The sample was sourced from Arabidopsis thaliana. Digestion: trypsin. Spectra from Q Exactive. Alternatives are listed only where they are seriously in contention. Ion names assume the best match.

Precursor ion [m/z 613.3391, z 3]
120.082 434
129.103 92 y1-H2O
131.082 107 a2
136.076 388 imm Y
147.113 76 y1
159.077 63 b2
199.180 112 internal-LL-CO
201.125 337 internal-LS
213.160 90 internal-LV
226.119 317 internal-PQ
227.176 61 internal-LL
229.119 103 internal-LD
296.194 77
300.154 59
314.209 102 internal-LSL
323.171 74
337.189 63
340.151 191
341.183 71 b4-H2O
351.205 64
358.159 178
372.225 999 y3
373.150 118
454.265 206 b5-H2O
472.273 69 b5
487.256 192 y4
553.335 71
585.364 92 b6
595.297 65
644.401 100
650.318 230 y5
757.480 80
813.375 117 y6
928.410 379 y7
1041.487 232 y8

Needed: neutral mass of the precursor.
By the relation M = (m/z − 1.00728) × 3, M is 1836.995 Da.

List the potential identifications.
SALSLLVLLDYYDPQK
Chance of being right: 99%

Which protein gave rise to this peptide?
Fasciclin-like arabinogalactan protein 8 (FLA8, O22126), residues 84 to 99; number of other genes with the same peptide: 1.